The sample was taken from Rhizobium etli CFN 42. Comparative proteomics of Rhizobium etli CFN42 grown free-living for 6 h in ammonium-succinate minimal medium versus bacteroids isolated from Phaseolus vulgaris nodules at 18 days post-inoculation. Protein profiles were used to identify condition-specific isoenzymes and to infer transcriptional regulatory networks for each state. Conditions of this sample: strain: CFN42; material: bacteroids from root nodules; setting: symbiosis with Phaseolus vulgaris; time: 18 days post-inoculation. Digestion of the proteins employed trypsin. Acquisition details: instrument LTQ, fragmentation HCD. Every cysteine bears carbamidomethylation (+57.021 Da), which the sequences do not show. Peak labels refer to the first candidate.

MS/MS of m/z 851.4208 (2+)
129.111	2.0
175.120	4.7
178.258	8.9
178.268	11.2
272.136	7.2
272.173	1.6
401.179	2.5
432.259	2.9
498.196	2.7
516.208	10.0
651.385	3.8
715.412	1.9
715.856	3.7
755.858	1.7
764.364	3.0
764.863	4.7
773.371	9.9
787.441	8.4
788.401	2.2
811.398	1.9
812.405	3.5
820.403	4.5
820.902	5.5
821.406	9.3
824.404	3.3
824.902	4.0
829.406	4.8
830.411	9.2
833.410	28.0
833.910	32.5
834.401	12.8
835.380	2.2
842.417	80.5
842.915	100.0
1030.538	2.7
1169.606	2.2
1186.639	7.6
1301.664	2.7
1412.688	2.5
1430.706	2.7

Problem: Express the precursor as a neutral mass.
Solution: Take the m/z, subtract 1.00728, multiply what remains by 2, and you get 1700.827 Da.

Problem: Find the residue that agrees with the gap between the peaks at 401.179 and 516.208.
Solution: For a gap of 115.029, the match is aspartate (D), with residue mass 115.027.

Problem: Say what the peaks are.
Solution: y1 (175.120) | y2 (272.173) | y7 (715.412) | y9 (1030.538) | y10 (1186.639) | y11 (1301.664) | y12 (1430.706) | y12²⁺ (715.856) | y13²⁺ (773.371) | b2 (272.136) | b3 (401.179) | b4 (516.208) | b13²⁺ (764.364) | y10-NH3 (1169.606) | y12-H2O (1412.688) | y13-NH3²⁺ (764.863) | b4-H2O (498.196) | b13-NH3²⁺ (755.858) | prec-H2O²⁺ (842.417) | prec-NH3²⁺ (842.915)

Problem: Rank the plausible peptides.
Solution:
1) RDEDRWEVTAATPR | very high, 99%

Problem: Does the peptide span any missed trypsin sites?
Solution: 2: after R1 and R5.